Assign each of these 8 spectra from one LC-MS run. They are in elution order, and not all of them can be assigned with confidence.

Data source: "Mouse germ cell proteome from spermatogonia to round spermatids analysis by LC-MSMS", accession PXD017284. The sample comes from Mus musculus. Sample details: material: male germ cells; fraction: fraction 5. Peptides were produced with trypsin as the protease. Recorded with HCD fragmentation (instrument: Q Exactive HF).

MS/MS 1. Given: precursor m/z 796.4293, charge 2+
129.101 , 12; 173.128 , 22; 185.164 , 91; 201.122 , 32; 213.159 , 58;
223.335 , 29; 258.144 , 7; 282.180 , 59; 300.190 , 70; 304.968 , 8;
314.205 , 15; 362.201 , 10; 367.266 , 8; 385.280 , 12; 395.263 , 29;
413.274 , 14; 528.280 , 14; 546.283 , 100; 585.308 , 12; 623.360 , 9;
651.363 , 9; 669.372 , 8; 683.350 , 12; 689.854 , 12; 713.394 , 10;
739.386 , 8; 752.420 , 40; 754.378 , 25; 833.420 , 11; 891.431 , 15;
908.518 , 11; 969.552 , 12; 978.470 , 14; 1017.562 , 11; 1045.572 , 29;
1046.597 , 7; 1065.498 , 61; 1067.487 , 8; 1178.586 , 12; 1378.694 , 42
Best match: IVSLLSSHAHPSSQK selected as M+1
Assignment confidence: confident, 99%
Theoretical neutral mass: 1589.8526 Da
Order not fixed by the main ion series: P11-S12, S13-K15
Identified fragments: {"129.101": "y1-H2O", "173.128": "int. SL-CO", "185.164": "a2", "201.122": "int. SL", "213.159": "b2", "258.144": "y2-NH3", "282.180": "b3-H2O", "300.190": "b3", "314.205": "int. SLL", "362.201": "y3", "385.280": "a4", "395.263": "b4-H2O", "413.274": "b4", "528.280": "y5-H2O", "546.283": "y5", "683.350": "y6", "689.854": "y13^2+", "739.386": "y14^2+", "754.378": "y7", "891.431": "y8", "908.518": "b9", "978.470": "y9", "1045.572": "b10", "1065.498": "y10", "1178.586": "y11", "1378.694": "y13"}

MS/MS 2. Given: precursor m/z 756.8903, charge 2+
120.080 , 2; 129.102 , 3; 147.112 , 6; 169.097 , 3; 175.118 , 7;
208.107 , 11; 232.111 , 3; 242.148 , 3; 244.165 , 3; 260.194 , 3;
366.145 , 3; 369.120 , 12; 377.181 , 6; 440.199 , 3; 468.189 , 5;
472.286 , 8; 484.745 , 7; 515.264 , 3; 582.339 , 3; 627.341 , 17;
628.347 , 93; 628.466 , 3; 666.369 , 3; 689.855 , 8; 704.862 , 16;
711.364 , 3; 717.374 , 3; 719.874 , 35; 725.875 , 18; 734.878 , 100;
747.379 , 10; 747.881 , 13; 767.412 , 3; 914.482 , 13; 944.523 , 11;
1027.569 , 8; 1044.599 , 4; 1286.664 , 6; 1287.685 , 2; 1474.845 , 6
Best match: QPC[Carbamidomethyl]VLFTGHPSLR selected as M+1
Assignment confidence: confident, 99%
Theoretical neutral mass: 1510.7715 Da
Protein's organism: Mus musculus
Order not fixed by the main ion series: Q1-P2, C3-V4, G8-H9, P10-L12
Identified fragments: {"120.080": "Imm-F", "175.118": "y1", "208.107": "b2-H2O", "369.120": "b3-NH3", "468.189": "b4-NH3", "472.286": "y4", "666.369": "y6", "747.379": "precursor-H2O^2+", "747.881": "precursor-NH3^2+", "767.412": "y7", "914.482": "y8", "1027.569": "y9", "1286.664": "y11"}

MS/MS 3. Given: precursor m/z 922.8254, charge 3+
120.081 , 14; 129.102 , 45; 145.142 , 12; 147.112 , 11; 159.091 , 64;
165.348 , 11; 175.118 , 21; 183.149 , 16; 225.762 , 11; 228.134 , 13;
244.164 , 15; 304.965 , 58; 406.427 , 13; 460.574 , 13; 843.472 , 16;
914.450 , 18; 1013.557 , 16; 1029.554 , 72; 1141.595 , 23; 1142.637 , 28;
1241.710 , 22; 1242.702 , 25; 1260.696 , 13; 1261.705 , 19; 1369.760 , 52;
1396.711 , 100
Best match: LIRPEYAWIVQPASGAVSDRPGASPK selected as M+1
Assignment confidence: fairly confident, 90%
Theoretical neutral mass: 2764.4660 Da
Protein's organism: Mus musculus
Order not fixed by the main ion series: L1-A7, P12-S14, G15-A16, V17-S24
Identified fragments: {"129.102": "y1-H2O", "147.112": "y1", "159.091": "Imm-W", "228.134": "int. VQ", "244.164": "y2", "843.472": "b7", "1013.557": "y10", "1029.554": "b8", "1141.595": "y12", "1142.637": "b9", "1241.710": "b10", "1242.702": "b10 isotope", "1369.760": "b11", "1396.711": "y15"}

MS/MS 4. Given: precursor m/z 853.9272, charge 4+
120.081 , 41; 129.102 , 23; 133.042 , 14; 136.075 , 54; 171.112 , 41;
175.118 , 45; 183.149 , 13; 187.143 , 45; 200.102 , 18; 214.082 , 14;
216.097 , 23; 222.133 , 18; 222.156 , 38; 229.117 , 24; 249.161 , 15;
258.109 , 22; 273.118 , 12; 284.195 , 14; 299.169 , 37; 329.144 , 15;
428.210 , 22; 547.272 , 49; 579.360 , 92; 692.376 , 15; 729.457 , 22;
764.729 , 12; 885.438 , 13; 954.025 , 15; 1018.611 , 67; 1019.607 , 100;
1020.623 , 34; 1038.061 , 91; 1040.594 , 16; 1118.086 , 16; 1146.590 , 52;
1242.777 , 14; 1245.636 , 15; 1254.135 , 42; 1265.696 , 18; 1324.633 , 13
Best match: VAQEFGSSVSQGC[Carbamidomethyl]PAADSQRPSTVHVLSQLLR selected as M+1
Assignment confidence: fairly confident, 90%
Theoretical neutral mass: 3410.7001 Da
Protein's organism: Mus musculus
Order not fixed by the main ion series: V1-A2, F5-V9, S10-Q11, P14-A15, A16-V26, L27-L31
Identified fragments: {"120.081": "Imm-F", "133.042": "Imm-C(cam)", "171.112": "b2", "175.118": "y1", "258.109": "int. AAD", "273.118": "int. SQG", "299.169": "b3", "329.144": "int. AQE", "428.210": "b4", "692.376": "y19^3+", "729.457": "y6", "764.729": "y21^3+", "954.025": "y17^2+", "1038.061": "y19^2+", "1118.086": "y20^2+", "1146.590": "y21^2+", "1254.135": "y23^2+"}

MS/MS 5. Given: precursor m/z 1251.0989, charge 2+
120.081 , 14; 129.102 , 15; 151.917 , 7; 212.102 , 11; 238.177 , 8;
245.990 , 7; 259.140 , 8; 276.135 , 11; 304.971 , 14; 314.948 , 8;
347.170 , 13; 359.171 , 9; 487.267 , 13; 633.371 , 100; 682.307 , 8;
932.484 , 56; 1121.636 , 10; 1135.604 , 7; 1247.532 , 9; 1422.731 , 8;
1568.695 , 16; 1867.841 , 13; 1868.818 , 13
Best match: FQAMYTSHLFNLDPSDPNFKK selected as M+1
Assignment confidence: tentative, 60%
Identified fragments: {"120.081": "Imm-F", "129.102": "y1-H2O", "212.102": "int. PN", "276.135": "b2", "347.170": "b3", "359.171": "int. PNF", "487.267": "int. PNFK", "633.371": "y5", "932.484": "y8", "1568.695": "b13", "1867.841": "b16"}

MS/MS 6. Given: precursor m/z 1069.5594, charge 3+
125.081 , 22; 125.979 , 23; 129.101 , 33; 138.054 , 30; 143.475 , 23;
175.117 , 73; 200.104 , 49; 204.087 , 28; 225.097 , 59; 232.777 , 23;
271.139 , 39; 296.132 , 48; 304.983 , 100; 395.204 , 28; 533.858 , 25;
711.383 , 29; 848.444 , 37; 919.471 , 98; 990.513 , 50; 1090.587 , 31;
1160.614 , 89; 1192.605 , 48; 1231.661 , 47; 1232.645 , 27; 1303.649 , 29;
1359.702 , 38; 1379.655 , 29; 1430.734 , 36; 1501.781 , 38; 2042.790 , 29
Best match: GAAAQGQTHTVAVQAQALAAQAAVAAHAVQTHR selected as M+2
Assignment confidence: fairly confident, 90%
Theoretical neutral mass: 3203.6660 Da
Protein's organism: Mus musculus
Order not fixed by the main ion series: G1-A3, Q5-V13, Q14-L18, A23-V24, A28-H32
Identified fragments: {"175.117": "y1", "200.104": "b3", "271.139": "b4", "395.204": "y3-H2O", "711.383": "y6", "848.444": "y7", "919.471": "y8", "990.513": "y9", "1160.614": "y11", "1192.605": "b13", "1231.661": "y12", "1303.649": "b14-NH3", "1359.702": "y13", "1430.734": "y14", "1501.781": "y15"}

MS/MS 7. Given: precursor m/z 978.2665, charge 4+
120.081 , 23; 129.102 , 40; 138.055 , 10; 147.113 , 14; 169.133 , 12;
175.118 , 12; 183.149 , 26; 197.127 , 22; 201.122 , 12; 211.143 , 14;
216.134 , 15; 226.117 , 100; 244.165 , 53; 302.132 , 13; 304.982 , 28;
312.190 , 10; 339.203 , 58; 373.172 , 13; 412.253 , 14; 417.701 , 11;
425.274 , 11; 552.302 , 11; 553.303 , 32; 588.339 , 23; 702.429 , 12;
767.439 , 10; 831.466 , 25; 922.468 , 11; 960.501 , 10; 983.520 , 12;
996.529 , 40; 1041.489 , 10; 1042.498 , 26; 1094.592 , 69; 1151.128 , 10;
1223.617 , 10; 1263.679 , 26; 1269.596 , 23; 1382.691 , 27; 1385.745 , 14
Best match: EVSKPSPAMDVQLPQLPVPNLEVPARPSVMTSTPAPK selected as M+2
Assignment confidence: fairly confident, 90%
Theoretical neutral mass: 3907.0587 Da
Protein's organism: Mus musculus
Order not fixed by the main ion series: E1-D10, V11-Q12, P14-Q15, P17-V18, P19-T33, P34-A35
Identified fragments: {"129.102": "y1-H2O", "147.113": "y1", "201.122": "a2", "244.165": "y2", "339.203": "int. QLP", "412.253": "y4", "996.529": "y19^2+", "1042.498": "b10", "1094.592": "y21^2+", "1151.128": "y22^2+", "1263.679": "y24^2+", "1269.596": "b12", "1382.691": "b13"}

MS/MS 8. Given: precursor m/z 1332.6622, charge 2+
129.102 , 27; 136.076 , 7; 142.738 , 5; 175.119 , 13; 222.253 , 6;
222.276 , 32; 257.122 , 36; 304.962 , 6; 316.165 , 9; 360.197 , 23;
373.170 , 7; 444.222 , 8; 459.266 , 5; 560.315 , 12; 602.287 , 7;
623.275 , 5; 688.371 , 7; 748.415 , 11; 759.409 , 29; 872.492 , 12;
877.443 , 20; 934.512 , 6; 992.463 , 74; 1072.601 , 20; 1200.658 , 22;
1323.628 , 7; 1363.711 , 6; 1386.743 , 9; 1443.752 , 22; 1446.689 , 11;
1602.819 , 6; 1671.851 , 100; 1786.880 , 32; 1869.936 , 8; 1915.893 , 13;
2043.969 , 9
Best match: AGQLSYKEDPMGWQSLLAQTVANR selected as M+1
Assignment confidence: confident, 99%
Theoretical neutral mass: 2662.3173 Da
Protein's organism: Mus musculus
Order not fixed by the main ion series: A1-Q3, L4-E8, P10-M11, S15-L16, A22-N23
Identified fragments: {"136.076": "Imm-Y", "175.119": "y1", "257.122": "b3", "360.197": "y3", "373.170": "int. KED", "459.266": "y4", "560.315": "y5", "602.287": "b6-H2O", "688.371": "y6", "759.409": "y7", "872.492": "y8", "877.443": "b8", "992.463": "b9", "1072.601": "y10", "1200.658": "y11", "1323.628": "precursor-NH3^2+", "1386.743": "y12", "1443.752": "y13", "1671.851": "y15", "1786.880": "y16"}